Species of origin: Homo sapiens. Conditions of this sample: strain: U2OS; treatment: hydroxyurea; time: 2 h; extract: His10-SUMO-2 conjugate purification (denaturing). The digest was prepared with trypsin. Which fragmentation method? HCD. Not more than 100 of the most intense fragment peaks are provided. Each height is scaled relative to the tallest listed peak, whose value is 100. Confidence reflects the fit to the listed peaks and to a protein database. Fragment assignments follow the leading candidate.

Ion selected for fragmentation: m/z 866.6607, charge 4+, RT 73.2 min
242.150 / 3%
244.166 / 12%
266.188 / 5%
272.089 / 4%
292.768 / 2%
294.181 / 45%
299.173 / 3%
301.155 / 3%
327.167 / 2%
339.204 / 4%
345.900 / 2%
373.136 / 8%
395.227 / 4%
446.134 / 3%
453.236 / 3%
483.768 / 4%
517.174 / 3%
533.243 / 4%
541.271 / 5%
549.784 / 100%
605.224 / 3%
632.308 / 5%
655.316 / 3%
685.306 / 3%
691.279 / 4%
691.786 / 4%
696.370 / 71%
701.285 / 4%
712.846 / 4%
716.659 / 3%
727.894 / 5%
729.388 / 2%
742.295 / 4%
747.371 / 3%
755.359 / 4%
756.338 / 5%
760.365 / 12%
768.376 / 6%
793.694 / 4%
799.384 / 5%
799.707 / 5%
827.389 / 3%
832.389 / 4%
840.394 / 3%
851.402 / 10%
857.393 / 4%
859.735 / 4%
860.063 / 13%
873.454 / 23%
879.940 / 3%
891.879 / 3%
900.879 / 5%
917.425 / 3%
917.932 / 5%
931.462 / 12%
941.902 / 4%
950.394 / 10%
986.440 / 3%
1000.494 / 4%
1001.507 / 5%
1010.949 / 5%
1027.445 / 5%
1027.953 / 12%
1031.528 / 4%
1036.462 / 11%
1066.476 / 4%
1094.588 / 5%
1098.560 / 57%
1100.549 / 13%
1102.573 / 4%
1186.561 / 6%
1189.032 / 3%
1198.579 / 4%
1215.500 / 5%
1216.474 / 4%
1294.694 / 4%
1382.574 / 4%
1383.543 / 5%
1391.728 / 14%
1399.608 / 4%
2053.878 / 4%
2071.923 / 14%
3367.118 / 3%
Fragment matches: 244.166 = y2 | 533.243 = y4 | 632.308 = y5 | 760.365 = y6 | 873.454 = y7 | 1001.507 = y8 | 1098.560 = y9 | 549.784 = y9^2+ | 1294.694 = y11 | 1391.728 = y12 | 696.370 = y12^2+ | 742.295 = b7 | 1215.500 = b11 | 1399.608 = b13 | 900.879 = b17^2+ | 950.394 = b18^2+ | 2071.923 = b20 | 1036.462 = b20^2+ | 541.271 = y9-17^2+ | 272.089 = b3-18 | 373.136 = b4-18 | 1382.574 = b13-17 | 691.279 = b13-18^2+ | 691.786 = b13-17^2+ | 891.879 = b17-18^2+ | 941.902 = b18-17^2+ | 2053.878 = b20-18 | 1027.445 = b20-18^2+ | 1027.953 = b20-17^2+ | 242.150 = internal QL | 294.181 = internal PPV | 339.204 = internal PQL | 395.227 = internal TPPV
First choice: DSSTSYTETKDPSSGQEVATPPVPQLQVC[+57.0215]EPK with an M+1 precursor (0.90)
Matched intensity: 68% | Taxon: Homo sapiens | Neutral mass: 3462.614 Da (M+1 peak) | Order not fixed by the main ion series: D1-T7, E8-D11, P12-S13, S14-E17, A19-T20, P22-V23, C29-E30, P31-K32